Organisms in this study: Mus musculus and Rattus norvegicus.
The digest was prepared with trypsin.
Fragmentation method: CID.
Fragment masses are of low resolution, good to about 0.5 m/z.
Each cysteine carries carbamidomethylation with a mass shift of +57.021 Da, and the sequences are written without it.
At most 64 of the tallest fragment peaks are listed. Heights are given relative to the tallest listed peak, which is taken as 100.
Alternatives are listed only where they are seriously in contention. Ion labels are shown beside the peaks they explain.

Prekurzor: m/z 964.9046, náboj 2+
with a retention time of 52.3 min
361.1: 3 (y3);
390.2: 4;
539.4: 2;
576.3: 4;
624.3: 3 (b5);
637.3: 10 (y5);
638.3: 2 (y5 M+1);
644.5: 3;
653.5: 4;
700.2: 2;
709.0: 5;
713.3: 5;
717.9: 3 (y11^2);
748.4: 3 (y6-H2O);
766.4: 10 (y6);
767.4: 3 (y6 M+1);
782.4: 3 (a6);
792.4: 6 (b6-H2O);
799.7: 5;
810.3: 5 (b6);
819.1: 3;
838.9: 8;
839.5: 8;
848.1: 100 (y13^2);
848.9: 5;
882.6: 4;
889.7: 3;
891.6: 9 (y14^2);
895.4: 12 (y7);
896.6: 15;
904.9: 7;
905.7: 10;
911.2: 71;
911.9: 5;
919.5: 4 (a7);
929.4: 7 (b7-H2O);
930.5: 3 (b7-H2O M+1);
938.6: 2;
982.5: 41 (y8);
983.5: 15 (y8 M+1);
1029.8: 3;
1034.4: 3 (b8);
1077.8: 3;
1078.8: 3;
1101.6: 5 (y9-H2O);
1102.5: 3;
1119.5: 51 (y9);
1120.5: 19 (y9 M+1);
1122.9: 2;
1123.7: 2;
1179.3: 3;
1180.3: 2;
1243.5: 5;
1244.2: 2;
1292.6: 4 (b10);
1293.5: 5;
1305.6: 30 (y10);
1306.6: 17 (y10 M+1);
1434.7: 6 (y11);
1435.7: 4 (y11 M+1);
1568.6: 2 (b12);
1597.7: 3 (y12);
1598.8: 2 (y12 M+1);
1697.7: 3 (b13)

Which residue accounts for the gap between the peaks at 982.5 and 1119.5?
Delta = 137.0; match: histidine (H) (residue mass 137.1).

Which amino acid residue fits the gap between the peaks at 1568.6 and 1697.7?
Observed 129.1, residue mass 129.0, matched to glutamate (E).

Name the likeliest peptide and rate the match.
FSPYEWHSEEFEEGR
How sure: confident

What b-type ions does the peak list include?
b5, b6, b8, b10, b12 and b13.

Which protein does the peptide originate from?
Glutamate receptor 1 (Gria1, P23818, Mus musculus), residues 560 to 574 (not unique: other genes encoding it, 1).